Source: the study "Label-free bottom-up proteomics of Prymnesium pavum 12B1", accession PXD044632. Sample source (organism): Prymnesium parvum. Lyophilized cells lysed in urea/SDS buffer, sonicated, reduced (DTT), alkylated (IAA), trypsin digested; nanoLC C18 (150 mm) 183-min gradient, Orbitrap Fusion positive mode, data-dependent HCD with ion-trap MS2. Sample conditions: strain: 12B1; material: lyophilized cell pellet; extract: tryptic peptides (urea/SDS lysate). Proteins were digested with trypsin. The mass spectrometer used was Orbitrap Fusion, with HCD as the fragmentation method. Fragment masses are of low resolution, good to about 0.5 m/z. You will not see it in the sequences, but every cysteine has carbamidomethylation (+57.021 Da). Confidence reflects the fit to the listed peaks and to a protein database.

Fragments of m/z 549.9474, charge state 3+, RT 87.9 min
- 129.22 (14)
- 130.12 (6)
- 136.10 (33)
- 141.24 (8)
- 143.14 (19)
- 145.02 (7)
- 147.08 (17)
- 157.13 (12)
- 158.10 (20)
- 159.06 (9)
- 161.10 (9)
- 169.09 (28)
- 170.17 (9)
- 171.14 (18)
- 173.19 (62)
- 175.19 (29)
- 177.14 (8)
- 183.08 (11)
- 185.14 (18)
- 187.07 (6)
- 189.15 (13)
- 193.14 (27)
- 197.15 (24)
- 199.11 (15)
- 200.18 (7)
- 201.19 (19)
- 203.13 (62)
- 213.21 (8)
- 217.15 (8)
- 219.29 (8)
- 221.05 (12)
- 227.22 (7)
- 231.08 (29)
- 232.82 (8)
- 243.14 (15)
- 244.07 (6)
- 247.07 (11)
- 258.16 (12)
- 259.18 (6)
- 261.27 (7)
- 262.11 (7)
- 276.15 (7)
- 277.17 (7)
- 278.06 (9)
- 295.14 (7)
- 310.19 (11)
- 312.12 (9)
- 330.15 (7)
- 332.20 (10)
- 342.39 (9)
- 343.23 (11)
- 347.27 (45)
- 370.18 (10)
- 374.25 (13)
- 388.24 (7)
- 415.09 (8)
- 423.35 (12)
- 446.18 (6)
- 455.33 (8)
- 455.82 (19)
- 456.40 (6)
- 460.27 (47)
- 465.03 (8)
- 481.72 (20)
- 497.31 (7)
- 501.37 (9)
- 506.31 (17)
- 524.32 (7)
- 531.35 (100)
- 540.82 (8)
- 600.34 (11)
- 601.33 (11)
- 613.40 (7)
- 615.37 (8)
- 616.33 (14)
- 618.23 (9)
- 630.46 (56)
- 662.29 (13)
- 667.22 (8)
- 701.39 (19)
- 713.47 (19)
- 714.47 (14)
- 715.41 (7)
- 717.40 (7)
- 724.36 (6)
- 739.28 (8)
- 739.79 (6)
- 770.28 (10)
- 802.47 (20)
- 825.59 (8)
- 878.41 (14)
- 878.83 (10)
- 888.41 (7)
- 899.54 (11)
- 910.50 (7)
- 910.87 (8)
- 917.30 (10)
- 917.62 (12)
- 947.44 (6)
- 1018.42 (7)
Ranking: {"MVTGDNLDTAVAIATR": 0.99}
PTMs: none | Theoretical neutral mass: 1646.8298 Da | Error: -5.7 ppm | Intensity explained: 35% | Backbone bonds with an ion: 11 of 15 | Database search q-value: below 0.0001 | From protein: Cation-transporting P-type ATPase N-terminal domain-containing protein (AB1Y20_012742, A0AB34IM98) | Taxon: Prymnesium parvum | Measured neutral mass: 1646.820 Da | Order not fixed by the main ion series: M1-V2, G4-N6, L7-D8
Fragment ions: 175.19 (y1), 276.15 (y2), 347.27 (y3), 460.27 (y4), 531.35 (y5), 701.39 (y7), 802.47 (y8), 231.08 (b2), 332.20 (b3), 618.23 (b6), 947.44 (b9), 1018.42 (b10), 157.13 (y1-H2O), 158.10 (y1-NH3), 258.16 (y2-H2O), 330.15 (y3-NH3), 613.40 (y6-NH3), 203.13 (a2), 630.46 (y6 or y12++)